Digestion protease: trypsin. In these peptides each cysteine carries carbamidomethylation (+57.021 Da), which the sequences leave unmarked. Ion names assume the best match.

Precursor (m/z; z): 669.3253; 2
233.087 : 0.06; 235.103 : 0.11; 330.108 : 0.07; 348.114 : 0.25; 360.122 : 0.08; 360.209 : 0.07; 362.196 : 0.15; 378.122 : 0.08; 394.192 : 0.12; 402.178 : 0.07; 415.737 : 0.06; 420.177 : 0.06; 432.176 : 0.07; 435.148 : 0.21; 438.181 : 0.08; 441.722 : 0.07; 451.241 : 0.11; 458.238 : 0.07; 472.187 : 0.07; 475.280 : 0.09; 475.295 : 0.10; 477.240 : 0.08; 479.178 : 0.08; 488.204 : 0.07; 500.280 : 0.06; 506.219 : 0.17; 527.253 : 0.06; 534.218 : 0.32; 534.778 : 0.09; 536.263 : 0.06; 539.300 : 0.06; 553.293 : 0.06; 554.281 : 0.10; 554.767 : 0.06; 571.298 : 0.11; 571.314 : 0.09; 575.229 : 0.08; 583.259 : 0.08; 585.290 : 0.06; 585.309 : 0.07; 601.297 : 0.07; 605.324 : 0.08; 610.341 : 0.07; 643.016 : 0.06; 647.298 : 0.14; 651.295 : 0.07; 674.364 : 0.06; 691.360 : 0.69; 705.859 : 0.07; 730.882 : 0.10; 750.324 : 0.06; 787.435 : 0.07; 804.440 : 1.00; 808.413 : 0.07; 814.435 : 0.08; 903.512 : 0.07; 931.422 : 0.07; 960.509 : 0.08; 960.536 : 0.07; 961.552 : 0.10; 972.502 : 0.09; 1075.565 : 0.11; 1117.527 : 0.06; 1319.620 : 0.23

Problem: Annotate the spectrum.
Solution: 360.122: b3-H2O, 435.148: b4, 475.295: y4, 534.218: b5, 647.298: b6, 691.360: y6, 787.435: y7-NH3, 804.440: y7, 903.512: y8, 960.536: y9, 1075.565: y10

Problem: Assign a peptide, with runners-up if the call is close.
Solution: DFDGVLSELSQK (99%)